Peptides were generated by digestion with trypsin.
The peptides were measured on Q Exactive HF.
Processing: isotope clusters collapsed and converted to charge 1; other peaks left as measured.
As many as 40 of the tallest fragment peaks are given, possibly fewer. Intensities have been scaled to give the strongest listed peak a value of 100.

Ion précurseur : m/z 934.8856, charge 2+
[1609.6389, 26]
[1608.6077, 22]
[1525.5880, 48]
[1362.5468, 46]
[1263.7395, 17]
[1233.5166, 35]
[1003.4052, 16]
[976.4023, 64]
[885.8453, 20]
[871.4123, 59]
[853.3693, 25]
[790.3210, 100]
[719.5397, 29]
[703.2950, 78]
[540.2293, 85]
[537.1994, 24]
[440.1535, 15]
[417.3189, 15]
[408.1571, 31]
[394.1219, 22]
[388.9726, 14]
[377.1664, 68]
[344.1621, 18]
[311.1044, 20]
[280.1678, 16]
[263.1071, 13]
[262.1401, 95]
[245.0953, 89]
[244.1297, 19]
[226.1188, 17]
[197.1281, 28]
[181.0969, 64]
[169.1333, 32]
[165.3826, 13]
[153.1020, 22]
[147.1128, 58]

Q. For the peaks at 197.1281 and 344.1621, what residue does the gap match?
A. Observed difference: 147.0340. Matching residue: methionine (M) with oxidation. Residue mass: 147.0354.

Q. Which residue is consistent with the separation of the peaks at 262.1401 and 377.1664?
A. That is a gap of 115.0263, so it matches aspartate (D) (residue mass 115.0269).

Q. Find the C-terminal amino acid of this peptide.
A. K, lysine.

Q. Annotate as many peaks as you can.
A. 147.11 is y_1 +K | 262.14 is y_2 +D | 377.17 is y_3 +D | 540.23 is y_4 +Y | 703.30 is y_5 +Y | 790.32 is y_6 +S | 976.40 is y_7 +W | 1233.52 is y_9 +EQ | 1362.55 is y_10 +E | 197.13 is b_2 +VP | 344.16 is b_3 +M(ox) | 244.13 is y_2-H2O | 280.17 is b_3-CH4SO | 169.13 is a_2 | 245.10 is int PM(ox) | 311.10 is int M(ox)Y | 394.12 is int YDD | 408.16 is int PM(ox)Y | 537.20 is int PM(ox)YE

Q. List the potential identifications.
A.
- VPM(ox)YEEQWSYYDDK - near certain, 99%

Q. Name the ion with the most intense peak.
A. The ion y_6 accounts for m/z 790.3210: the last 6 residues (SYYDDK), charge 1+.